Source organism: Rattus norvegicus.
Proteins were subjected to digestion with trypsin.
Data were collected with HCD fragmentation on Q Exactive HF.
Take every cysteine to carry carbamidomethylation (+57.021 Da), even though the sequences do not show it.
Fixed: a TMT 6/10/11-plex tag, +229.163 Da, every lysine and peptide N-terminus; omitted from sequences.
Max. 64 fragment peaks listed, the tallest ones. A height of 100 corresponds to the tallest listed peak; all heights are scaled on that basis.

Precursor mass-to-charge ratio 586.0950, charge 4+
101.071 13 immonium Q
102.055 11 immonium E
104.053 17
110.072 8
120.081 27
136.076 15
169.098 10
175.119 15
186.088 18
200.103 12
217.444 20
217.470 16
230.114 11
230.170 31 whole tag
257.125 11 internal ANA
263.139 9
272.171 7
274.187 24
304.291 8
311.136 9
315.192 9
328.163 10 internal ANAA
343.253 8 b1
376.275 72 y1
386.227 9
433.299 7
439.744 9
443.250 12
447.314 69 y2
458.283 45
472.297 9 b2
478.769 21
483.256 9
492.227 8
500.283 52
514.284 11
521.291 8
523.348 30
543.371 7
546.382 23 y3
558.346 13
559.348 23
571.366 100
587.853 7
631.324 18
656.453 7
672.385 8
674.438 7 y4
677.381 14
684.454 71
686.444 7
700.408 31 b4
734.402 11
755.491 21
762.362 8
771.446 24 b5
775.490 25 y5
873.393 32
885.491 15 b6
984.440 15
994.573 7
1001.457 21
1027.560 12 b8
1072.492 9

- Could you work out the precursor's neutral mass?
  The value is 2340.351 Da, the product of (m/z − 1.00728) and 4.

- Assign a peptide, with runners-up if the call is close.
  LEDIANAALAANAVTQVAK
Est. probability: 99%

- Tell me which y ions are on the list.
  y1, y2, y3, y4 and y5.

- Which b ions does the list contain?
  b1, b2, b4, b5, b6 and b8.

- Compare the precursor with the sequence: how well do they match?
  Calc. m/z 586.0927, error +3.9 ppm.